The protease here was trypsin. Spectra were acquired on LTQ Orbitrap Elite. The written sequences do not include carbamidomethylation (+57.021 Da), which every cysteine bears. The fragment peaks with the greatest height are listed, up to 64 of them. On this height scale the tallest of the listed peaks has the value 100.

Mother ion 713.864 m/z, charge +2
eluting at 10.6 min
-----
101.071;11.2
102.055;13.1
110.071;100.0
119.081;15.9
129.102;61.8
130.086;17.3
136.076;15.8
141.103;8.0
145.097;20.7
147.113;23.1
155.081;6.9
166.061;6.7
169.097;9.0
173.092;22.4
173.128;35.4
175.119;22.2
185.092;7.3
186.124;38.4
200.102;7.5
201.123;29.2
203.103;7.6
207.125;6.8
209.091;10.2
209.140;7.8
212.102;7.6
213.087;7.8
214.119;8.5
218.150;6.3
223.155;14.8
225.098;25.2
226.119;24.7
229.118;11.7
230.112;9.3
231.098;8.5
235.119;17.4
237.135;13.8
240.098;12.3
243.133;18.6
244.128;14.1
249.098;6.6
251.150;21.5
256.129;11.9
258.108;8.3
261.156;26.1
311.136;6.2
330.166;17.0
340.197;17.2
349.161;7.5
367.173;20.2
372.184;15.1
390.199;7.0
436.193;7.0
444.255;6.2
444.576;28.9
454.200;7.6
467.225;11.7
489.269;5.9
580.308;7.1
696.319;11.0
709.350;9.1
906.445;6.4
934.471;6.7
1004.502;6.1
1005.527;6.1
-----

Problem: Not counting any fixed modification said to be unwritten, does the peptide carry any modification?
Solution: None to report.

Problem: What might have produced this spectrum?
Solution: TQHSLELEVENK
Conf.: 99%

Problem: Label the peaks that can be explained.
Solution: 101.071 (Q immonium), 102.055 (E immonium), 110.071 (H immonium), 129.102 (y1-H2O), 130.086 (y1-NH3), 147.113 (y1), 212.102 (b2-H2O), 213.087 (b2-NH3), 230.112 (b2), 244.128 (y2-NH3), 261.156 (y2), 330.166 (internal SLE), 349.161 (b3-H2O), 367.173 (b3), 372.184 (y3-H2O), 390.199 (y3), 436.193 (b4-H2O), 454.200 (b4), 467.225 (internal HSLE), 489.269 (y4), 696.319 (b6)